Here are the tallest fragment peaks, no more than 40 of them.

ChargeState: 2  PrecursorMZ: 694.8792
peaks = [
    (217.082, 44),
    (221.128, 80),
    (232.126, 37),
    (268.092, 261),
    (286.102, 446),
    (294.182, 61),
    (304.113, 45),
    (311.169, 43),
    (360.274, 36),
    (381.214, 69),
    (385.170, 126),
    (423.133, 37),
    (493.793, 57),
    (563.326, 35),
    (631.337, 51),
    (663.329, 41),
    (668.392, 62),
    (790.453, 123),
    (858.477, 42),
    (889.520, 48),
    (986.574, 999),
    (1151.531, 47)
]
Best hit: DTSVPVNIYRPK
Certainty: 99%
Formula: C62H101N17O19
Monoisotopic mass: 1387.7460 Da
Explained intensity: 70%
Backbone bonds with an ion: 6 of 11
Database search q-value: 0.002
Matched peaks:
| m/z | ion |
|---|---|
| 217.08 | b2+ |
| 286.10 | b3-H2O+ |
| 304.11 | b3+ |
| 311.17 | PVN internal |
| 385.17 | b4-H2O+ |
| 493.79 | y8++ |
| 563.33 | y4+ |
| 790.45 | y6+ |
| 889.52 | y7+ |
| 986.57 | y8+ |

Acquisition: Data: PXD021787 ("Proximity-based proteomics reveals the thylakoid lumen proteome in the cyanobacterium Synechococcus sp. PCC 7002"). Species listed for the study: Synechococcus sp. and Picosynechococcus sp. PCC 7002. Experimental condition: strain: PCC 7002; material: cells; medium: A+ medium, 37 °C, continuous light; treatment: biotin-phenol 2.5 mM 30 min then H2O2 10 mM 1 min (APEX2 labelling); extract: streptavidin enrichment of biotinylated proteins, on-bead trypsin digest. Digestion protease: trypsin. Mass spectrometer: Q Exactive HF-X. Fragments with a clear isotope pattern were recalculated as singly charged ions.